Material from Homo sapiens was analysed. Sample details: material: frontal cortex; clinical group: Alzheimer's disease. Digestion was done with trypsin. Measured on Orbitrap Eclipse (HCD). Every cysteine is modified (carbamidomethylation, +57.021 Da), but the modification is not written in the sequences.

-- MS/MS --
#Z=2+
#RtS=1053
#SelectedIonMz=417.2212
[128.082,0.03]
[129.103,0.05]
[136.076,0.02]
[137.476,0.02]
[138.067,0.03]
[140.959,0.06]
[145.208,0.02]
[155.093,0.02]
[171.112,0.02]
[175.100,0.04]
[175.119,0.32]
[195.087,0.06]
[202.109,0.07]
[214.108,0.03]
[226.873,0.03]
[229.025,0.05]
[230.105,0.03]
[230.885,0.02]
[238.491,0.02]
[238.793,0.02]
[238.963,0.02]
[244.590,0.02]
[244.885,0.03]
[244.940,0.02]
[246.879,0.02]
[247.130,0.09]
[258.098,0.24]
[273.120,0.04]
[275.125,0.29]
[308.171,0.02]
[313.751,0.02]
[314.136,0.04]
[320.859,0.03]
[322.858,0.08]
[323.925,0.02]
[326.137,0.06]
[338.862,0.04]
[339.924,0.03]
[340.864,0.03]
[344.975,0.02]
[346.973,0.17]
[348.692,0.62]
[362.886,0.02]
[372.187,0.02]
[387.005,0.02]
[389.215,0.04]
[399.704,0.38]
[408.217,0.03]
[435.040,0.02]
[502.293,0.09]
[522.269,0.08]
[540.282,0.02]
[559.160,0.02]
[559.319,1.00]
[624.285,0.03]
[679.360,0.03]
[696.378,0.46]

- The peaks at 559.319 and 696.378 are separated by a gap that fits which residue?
  The gap amounts to 137.059; the matching residue is histidine (H) at residue mass 137.059.

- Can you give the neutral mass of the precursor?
  Evaluating 2 × (m/z − 1.00728) gives 832.428 Da.

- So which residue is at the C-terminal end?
  Residue: arginine (R).

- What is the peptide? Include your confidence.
  #1 HHGLVDR | 0.99

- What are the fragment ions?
  - int. GL, 171.112
- y1, 175.119
- int. HG, 195.087
- a2, 247.130
- y2-17, 273.120
- b2, 275.125
- int. HGL, 308.171
- b3-18, 314.136
- y6(2+), 348.692
- y3-17, 372.187
- y3, 389.215
- p-18(2+), 408.217
- y4, 502.293
- y5, 559.319
- y6, 696.378

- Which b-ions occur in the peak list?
  b2.